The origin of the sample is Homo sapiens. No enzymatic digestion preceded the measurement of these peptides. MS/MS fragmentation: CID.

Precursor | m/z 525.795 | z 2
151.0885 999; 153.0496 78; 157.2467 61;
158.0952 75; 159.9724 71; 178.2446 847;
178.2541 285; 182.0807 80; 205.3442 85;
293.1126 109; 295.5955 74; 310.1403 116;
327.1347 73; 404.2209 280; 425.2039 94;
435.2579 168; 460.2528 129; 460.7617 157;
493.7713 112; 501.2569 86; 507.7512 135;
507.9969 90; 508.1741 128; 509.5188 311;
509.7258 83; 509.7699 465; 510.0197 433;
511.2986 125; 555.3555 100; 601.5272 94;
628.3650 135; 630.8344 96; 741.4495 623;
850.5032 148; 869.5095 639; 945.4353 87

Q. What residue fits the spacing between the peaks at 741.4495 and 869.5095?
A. Observed 128.0600, residue mass 128.0586, matched to glutamine (Q).

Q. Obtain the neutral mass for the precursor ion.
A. Applying (m/z − 1.00728) × 2 yields 1049.575 Da.

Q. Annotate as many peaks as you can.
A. 182.0807 = y1 +Y, 310.1403 = y2 +Q, 850.5032 = y7, 628.3650 = b6, 741.4495 = b7 +I, 869.5095 = b8 +Q, 435.2579 = b8 2+, 293.1126 = y2-NH3

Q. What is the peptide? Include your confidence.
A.
1) AEVKSLIQY (confidence 99%)

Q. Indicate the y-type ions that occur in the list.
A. y1, y2 and y7.

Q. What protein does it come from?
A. Spatacsin (SPG11, Q96JI7), residues 1386 to 1394.

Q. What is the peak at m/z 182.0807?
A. mz=182.0807; ion=y1; description=the last residue (Y), charge 1+